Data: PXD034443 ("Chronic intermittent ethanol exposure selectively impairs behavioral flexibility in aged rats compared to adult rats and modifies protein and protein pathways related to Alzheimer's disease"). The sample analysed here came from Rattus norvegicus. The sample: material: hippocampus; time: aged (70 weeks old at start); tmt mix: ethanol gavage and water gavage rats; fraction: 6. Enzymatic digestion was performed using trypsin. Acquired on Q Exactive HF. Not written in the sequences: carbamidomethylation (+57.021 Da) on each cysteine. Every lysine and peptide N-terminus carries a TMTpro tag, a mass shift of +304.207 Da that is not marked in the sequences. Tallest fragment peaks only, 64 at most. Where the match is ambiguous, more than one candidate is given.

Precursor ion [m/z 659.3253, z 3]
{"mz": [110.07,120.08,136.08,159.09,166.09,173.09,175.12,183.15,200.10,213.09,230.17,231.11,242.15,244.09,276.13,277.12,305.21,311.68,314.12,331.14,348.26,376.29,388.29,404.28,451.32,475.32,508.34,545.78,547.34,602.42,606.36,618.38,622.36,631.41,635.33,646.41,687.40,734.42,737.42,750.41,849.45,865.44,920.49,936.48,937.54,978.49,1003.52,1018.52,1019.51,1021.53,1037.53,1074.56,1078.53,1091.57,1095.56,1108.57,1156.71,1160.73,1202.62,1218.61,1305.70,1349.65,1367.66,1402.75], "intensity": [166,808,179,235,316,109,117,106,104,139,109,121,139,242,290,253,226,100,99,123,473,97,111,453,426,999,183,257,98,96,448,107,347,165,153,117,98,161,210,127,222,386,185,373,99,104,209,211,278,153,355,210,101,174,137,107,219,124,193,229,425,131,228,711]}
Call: VAM(+15.99)QDATAQMAMLQF
Certainty: 98%
Competing matches: none close
Mods: oxidation on M3 | Precursor error: +0.1 ppm | Bond coverage: 10 of 14 | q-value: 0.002 | Neutral mass: 1974.954 Da | Specificity: one end was not made by the enzyme | Residues the ladder does not order: Q9-M10, A11-Q14
Fragment matches: 120.08: imm F; 166.09: y1; 276.13: y2-H2O; 277.12: y2-NH3; 305.21: whole tag; 331.14: int AQM; 376.29: a1; 404.28: b1; 475.32: b2; 622.36: b3; 750.41: b4; 865.44: b5; 936.48: b6; 1019.51: b7-H2O; 1037.53: b7; 1108.57: b8; 1218.61: b9-H2O; 1349.65: b10-H2O; 1367.66: b10